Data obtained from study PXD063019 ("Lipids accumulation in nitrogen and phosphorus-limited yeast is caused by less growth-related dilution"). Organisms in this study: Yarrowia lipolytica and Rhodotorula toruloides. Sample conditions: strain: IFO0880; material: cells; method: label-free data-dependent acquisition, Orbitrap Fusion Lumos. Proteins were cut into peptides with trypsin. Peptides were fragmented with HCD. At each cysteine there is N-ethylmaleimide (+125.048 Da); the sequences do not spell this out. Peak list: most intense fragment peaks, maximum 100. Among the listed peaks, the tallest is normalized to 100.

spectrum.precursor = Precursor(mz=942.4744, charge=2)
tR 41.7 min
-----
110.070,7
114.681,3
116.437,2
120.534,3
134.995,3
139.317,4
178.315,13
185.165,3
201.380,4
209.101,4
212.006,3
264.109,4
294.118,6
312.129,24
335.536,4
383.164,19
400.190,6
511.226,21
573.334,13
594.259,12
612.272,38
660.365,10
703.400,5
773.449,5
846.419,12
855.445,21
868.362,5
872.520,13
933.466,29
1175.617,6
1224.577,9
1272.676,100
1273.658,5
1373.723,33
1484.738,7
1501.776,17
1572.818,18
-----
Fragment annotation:
m/z 110.07: Imm-H
m/z 209.10: int(HA)
m/z 294.12: b3-H2O
m/z 312.13: b3
m/z 383.16: b4
m/z 511.23: b5
m/z 573.33: y5
m/z 594.26: b6-H2O
m/z 612.27: b6
m/z 660.37: y6
m/z 773.45: y7
m/z 846.42: b17-H2O++
m/z 855.45: y16++
m/z 872.52: y8
m/z 933.47: precursor-H2O++
m/z 1175.62: y11
m/z 1224.58: b12
m/z 1272.68: y12
m/z 1373.72: y13
m/z 1484.74: y14-NH3
m/z 1501.78: y14
m/z 1572.82: y15
Rank 1: SSHAQTPSTDVLSPTTVR (prob. 99%)
Formula: C78H130N24O30
Mass error: -2.2 ppm
Bonds covered: 10 of 17
Stretches of unproven order: S8-D10, P14-R18